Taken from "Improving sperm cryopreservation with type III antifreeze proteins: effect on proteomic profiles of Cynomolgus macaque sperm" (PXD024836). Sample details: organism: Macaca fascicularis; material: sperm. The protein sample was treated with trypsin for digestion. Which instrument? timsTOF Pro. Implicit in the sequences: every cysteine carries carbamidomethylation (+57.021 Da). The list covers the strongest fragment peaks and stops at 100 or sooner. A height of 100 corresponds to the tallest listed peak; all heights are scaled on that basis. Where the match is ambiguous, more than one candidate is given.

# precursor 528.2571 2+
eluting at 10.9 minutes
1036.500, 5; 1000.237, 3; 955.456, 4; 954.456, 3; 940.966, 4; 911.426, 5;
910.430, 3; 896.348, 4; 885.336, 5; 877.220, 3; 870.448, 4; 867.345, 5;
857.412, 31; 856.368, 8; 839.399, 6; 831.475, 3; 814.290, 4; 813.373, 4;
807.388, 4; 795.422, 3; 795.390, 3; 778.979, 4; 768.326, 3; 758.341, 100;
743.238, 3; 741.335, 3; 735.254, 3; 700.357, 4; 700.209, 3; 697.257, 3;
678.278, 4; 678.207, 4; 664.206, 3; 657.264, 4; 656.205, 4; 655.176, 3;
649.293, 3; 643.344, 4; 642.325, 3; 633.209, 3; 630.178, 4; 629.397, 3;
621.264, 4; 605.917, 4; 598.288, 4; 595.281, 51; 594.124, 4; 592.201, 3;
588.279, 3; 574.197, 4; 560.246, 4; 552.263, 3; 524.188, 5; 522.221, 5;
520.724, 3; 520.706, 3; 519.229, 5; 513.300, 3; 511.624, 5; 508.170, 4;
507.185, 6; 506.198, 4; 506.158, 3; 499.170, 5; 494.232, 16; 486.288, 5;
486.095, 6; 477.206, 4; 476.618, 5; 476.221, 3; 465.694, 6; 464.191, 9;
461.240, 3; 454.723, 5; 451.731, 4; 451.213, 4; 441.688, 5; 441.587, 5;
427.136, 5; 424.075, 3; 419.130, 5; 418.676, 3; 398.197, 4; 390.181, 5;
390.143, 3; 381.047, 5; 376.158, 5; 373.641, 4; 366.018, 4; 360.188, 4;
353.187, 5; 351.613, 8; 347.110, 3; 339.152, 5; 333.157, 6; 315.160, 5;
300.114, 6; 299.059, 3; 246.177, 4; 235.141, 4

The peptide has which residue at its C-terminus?
R (arginine).

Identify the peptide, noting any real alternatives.
TPVYTTSMR
Conf.: very strong

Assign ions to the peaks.
internal PVY	360.188
y3-17	376.158
b4	461.240
y4-18	476.221
y4-17	477.206
y4	494.232
y5	595.281
y6	758.341
y7-18	839.399
y7	857.412
y8	954.456

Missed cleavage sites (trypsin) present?
Missed sites: 0.